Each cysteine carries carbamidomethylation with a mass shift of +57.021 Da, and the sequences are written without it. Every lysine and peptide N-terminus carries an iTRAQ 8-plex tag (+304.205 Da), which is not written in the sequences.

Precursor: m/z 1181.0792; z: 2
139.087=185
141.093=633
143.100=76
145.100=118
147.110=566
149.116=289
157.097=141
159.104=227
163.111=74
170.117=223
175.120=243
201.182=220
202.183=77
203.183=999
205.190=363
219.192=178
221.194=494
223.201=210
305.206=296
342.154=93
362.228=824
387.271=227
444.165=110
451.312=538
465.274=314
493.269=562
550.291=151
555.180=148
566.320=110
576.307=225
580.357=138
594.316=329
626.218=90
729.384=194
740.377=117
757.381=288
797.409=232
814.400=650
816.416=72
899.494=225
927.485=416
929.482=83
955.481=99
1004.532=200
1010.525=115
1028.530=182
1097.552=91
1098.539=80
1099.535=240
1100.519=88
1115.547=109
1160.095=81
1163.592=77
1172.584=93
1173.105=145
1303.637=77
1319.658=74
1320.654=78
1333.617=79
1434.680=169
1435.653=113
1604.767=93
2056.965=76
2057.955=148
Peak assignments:
362.228: b1+
451.312: y1+
465.274: a2+
493.269: b2+
566.320: a3+
576.307: b3-H2O+
580.357: y2+
594.316: b3+
729.384: a4+
740.377: y3+
757.381: b4+
797.409: y4+
814.400: b5+
899.494: a6+
927.485: b6+
955.481: y6+
1010.525: b7-H2O+
1028.530: b7+
1097.552: b8-H2O+
1099.535: y8+
1115.547: b8+
1172.584: p-NH3++
1319.658: b10+
1320.654: b10+ iso1
1333.617: y10+
1434.680: y11+
1604.767: y13+
Ranked matches:
1. GMTYGITSFGSSAGCEK (99%)
PTMs: only the fixed ones | Monoisotopic mass: 2360.1602 Da | Precursor mass error: -6.9 ppm | Cleavages seen: 15 of 16 | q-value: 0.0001 | Neutral mass: 2360.144 Da

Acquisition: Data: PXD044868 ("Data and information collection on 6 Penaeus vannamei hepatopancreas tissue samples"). Organism(s): Penaeus vannamei. Sample conditions: material: hepatopancreas; treatment: white spot syndrome virus infection; time: 12 h post infection. The enzyme used for digestion was trypsin. Source instrument: Q Exactive HF.